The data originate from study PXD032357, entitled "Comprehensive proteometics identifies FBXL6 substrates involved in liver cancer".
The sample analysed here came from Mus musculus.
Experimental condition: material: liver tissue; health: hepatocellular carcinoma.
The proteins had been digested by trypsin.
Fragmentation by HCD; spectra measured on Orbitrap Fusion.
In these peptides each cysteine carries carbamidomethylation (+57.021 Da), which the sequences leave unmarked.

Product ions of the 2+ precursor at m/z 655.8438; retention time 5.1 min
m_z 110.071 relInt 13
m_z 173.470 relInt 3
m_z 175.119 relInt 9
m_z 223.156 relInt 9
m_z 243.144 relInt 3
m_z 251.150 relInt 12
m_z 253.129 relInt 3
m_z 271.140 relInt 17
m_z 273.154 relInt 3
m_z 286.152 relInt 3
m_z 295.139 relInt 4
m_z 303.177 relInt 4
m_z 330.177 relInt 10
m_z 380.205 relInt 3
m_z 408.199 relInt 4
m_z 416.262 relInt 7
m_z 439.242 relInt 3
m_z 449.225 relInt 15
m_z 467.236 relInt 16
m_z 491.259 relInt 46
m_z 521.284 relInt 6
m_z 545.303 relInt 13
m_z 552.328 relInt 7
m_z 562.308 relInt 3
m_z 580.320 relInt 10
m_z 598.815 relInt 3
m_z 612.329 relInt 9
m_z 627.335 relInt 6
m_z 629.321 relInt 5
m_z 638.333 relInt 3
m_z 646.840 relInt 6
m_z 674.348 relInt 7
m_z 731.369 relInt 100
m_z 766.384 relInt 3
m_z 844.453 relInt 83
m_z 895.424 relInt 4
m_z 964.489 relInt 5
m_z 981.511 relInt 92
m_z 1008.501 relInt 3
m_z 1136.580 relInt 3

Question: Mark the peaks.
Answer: 175.119 [y(1) +R], 303.177 [y(2) +Q], 416.262 [y(3) +L], 545.303 [y(4) +E], 674.348 [y(5) +E], 731.369 [y(6) +G], 844.453 [y(7) +L], 981.511 [y(8) +H], 491.259 [y(8)++], 612.329 [y(9)++ +K[GG]], 330.177 [b(2) +SK[GG]], 467.236 [b(3) +H], 580.320 [b(4) +L], 766.384 [b(6) +GE], 895.424 [b(7) +E], 1136.580 [b(9) +LQ], 286.152 [y(2)-NH3], 964.489 [y(8)-NH3], 449.225 [b(3)-H2O], 562.308 [b(4)-H2O], 439.242 [a(3)], 552.328 [a(4)], 646.840 [parent-H2O++], 223.156 [int. HL-CO], 251.150 [int. HL], 380.205 [int. K[GG]H], 110.071 [Imm-H]

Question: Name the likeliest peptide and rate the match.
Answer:
1. SK[GG]HLGEELQR (prob. 0.99)